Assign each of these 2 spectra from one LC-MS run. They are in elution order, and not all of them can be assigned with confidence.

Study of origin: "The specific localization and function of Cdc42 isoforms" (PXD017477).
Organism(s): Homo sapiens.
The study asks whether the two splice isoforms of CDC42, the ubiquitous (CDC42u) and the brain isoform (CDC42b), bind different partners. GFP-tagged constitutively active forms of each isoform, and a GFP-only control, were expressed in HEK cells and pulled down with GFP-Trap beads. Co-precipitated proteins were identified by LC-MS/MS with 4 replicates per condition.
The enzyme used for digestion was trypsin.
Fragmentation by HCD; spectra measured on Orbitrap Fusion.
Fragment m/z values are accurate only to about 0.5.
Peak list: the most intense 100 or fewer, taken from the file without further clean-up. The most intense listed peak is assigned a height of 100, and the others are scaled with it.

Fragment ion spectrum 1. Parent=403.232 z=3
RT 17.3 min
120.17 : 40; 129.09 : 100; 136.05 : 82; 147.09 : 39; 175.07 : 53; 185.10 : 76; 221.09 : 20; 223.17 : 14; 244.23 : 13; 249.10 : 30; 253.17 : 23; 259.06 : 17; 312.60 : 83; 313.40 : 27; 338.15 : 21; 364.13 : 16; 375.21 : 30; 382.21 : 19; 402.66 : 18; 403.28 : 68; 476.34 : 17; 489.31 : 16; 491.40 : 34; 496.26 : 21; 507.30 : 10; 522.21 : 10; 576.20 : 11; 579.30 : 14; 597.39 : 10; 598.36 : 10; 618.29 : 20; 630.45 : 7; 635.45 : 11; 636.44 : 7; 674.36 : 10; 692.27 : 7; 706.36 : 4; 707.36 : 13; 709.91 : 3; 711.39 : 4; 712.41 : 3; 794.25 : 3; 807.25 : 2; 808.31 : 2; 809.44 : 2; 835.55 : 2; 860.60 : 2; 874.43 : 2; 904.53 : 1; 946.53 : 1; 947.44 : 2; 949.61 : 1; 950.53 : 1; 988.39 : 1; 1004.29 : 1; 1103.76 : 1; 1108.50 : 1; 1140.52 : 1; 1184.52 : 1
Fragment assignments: -
Ranking: unknown

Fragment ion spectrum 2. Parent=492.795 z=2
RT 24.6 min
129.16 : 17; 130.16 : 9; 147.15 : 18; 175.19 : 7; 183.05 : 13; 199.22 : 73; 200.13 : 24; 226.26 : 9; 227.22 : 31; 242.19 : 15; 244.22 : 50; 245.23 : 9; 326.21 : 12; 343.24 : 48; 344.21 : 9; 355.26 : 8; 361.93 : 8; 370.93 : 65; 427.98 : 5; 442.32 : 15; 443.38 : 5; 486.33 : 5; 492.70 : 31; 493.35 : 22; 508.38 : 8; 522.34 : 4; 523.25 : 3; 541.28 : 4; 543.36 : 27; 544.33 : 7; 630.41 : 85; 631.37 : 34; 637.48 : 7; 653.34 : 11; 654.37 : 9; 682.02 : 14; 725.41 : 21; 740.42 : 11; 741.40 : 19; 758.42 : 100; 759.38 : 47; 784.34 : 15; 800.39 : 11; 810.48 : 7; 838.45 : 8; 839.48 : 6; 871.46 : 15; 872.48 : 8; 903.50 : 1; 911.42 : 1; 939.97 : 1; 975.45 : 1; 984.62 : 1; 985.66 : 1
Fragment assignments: y1 +R (175.19); y6 (630.41); y7 +Q (758.42); y8 +L (871.46); b2 +LL (227.22); b3 +Q (355.26); b8 (810.48); y7-H2O (740.42); y7-NH3 (741.40); a2 (199.22); y6 13C (631.37); y7 13C (759.38); y8 13C (872.48)
Ranking:
- LLQPASVTR - 0.80